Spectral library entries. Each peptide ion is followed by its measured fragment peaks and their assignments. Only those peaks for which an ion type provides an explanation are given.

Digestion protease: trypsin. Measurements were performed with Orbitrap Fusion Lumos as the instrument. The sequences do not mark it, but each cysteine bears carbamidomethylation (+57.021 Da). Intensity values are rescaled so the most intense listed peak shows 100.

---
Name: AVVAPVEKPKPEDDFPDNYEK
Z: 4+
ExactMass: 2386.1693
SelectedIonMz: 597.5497
mzs: [2046.961,143.118,765.339,2117.997,171.113,1850.838,1593.702,1949.918,169.133,120.081,1721.801,1368.550,1832.831,129.102,553.261,912.408,197.128,326.170,270.180,226.155,684.787,454.266,668.289,147.113,1027.434,327.130,136.076,1475.765,258.144,439.220,130.086,276.154,268.165,171.149,169.097,490.195,679.416,457.157,141.102,1015.478,199.145,1142.464,397.207]
intensities: [100.00,41.70,35.96,18.77,15.04,14.62,11.11,10.81,10.58,8.06,7.68,7.23,7.10,6.98,6.42,6.40,5.87,5.44,5.03,4.70,4.17,3.91,3.79,3.48,2.87,2.76,2.68,2.41,2.29,2.28,2.27,2.08,1.99,1.78,1.45,1.37,1.33,1.27,1.19,1.13,1.08,1.05,1.03]
ion: ["y17","a2","y6","y18","b2","y15","y13","y16","int. PV-CO","imm. F","y14","y11","y15-H2O","y1-H2O","y4","y7","int. PV","int. PVE","b3","int. KP","y11²⁺","int. PVEK","y5","y1","y8","int. PDN","imm. Y","b14","y2-H2O","y3","y1-NH3","y2","int. VAP","int. VV-CO","int. AP","int. PDNY","int. PVEKPK","int. PEDD","int. AP-CO","y17-NH3²⁺","int. VV","y9","int. APVE"]
Estimated probability: 99%

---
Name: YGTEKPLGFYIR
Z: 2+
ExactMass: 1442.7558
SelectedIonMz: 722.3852
mzs: [865.491,993.587,1443.763,240.134,655.356,322.139,136.076,304.129,221.092,175.119,433.172,768.439,1122.628,848.469,1280.697,1223.681,451.182,213.087,578.297,415.232,451.265,231.097,423.186,691.379,258.145,598.336,976.559,141.066,159.076,193.097,203.103,271.176,268.165]
intensities: [100.00,14.99,10.90,10.42,7.30,7.15,7.04,6.92,6.62,6.25,5.42,4.94,4.81,4.49,3.92,2.33,2.02,1.94,1.81,1.76,1.71,1.69,1.67,1.47,1.37,1.26,1.16,1.14,1.13,1.13,1.10,1.10,1.05]
ion: ["y7","y8","prec","int. EK-H2O","y5","b3","imm. Y","b3-H2O","b2","y1","b4-H2O","y6","y9","y7-NH3","y11","y10","b4","int. TE-H2O","int. PLGFY","int. PLGF","y3","int. TE","a4","int. PLGFYI","int. EK","y4","y8-NH3","int. GT-H2O","int. GT","a2","int. TE-CO","y2-NH3","int. PLG"]
Estimated probability: 99%

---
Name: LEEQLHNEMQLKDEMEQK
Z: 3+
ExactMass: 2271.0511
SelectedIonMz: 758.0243
mzs: [1659.744,215.139,129.102,907.417,243.133,779.323,993.458,2029.923,1020.497,258.144,2011.915,1124.507,1772.832,147.112,2158.971,664.296,761.847,1505.662,275.171,1755.781,257.160,110.071,1365.646,1252.560,372.174,1642.717,258.108,1737.795,130.086,386.203,101.071,535.252,1522.682,240.099,1130.538,102.055,750.375,1608.746,500.233,942.438,252.108,404.211,251.149,387.149,104.052,505.160,245.076,369.139,976.436,1348.625,1279.599,381.152,646.283,1071.472,1408.635,613.313,376.119,890.397]
intensities: [100.00,90.58,81.35,75.78,74.37,72.41,66.36,59.23,52.34,51.90,45.21,42.87,42.63,35.62,34.94,29.52,29.37,26.49,26.34,26.22,25.29,24.15,23.95,23.85,23.40,23.40,22.67,21.11,20.50,20.43,20.12,19.74,18.16,16.59,15.22,14.12,14.03,14.01,13.88,13.71,13.15,12.10,11.58,11.44,10.44,10.38,10.21,9.83,9.39,9.15,8.63,8.58,8.54,8.20,8.20,7.60,6.52,6.43]
ion: ["y13","a2","y1-H2O","y7","b2","y6","b8","y16","y8","y2-NH3","y16-H2O","b9","y14","y1","y17","y5","y12²⁺","y12-NH3","y2","y14-NH3","y2-H2O","imm. H","b11","b10","b3","y13-NH3","int. EQ","b14","y1-NH3","y3-H2O","imm. Q","y4","y12","int. EQ-H2O","y9-H2O","imm. E","b6","b13","b4","y15-NH3²⁺","int. HN","y3","int. LH","int. EEQ","imm. M","int. DEME","int. DE","int. EEQ-H2O","b8-NH3","b11-NH3","y10","int. HNE","y5-H2O","y17-NH3²⁺","y11","b5","int. DEM","y7-NH3"]
Estimated probability: 99%

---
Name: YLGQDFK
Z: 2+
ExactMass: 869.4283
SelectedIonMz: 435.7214
mzs: [136.075,594.287,249.159,294.181,707.371,301.114,409.207,147.113,129.102,186.087,277.153,414.197,130.086,120.080,276.169,577.262,244.092,559.253,448.181,537.265,101.071,576.280]
intensities: [100.00,50.00,40.43,28.44,20.48,19.10,10.25,9.80,8.31,6.23,4.77,4.20,3.35,2.55,2.41,1.75,1.72,1.71,1.43,1.29,1.17,1.02]
ion: ["imm. Y","y5","a2","y2","y6","int. GQD","y3","y1","y1-H2O","int. GQ","b2","int. LGQD","y1-NH3","imm. F","y2-H2O","b5","int. QD","b5-H2O","int. GQDF","y4","imm. Q","y5-H2O"]
Estimated probability: 99%

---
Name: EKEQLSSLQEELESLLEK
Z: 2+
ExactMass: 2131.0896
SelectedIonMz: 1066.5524
mzs: [129.102,240.134,258.145,589.355,369.177,276.156,389.239,258.108,831.486,387.190,1217.620,718.398,1417.735,1089.571,1504.781,502.324,147.113,1200.613,130.086,960.527,243.133,628.327,600.333,610.316,240.098,242.149,497.233,330.164,354.164,499.284,201.123,611.307,312.155,1058.050,1486.749,700.370,515.239,784.385,372.179,498.220,329.180,1172.584,102.055,217.082,915.471,173.128]
intensities: [100.00,99.73,99.62,87.73,56.57,55.75,52.77,47.10,46.25,46.01,44.35,42.73,42.07,38.49,35.67,33.09,30.70,27.08,23.94,22.52,22.35,21.85,21.77,20.81,19.65,16.45,15.69,15.64,15.04,13.59,13.38,12.91,12.72,12.47,12.36,11.68,11.57,11.26,11.06,11.01,10.44,9.99,9.91,9.75,9.05,8.23]
ion: ["y1-H2O","b2-H2O","b2","y5","b3-H2O","y2","y3","int. EQ","y7","b3","y10","y6","y12","y9","y13","y4","y1","y10-NH3","y1-NH3","y8","int. EL","b5","a5","b5-H2O","int. EQ-H2O","int. QL","b4-H2O","int. LES","int. EEL-H2O","int. KEQL","int. LS","b5-NH3","int. LES-H2O","prec-NH3²⁺","y13-H2O","y12-H2O²⁺","b4","b7-H2O","int. EEL","b4-NH3","int. QLS","b10","a1","int. ES","b8","int. LS-CO"]
Estimated probability: 99%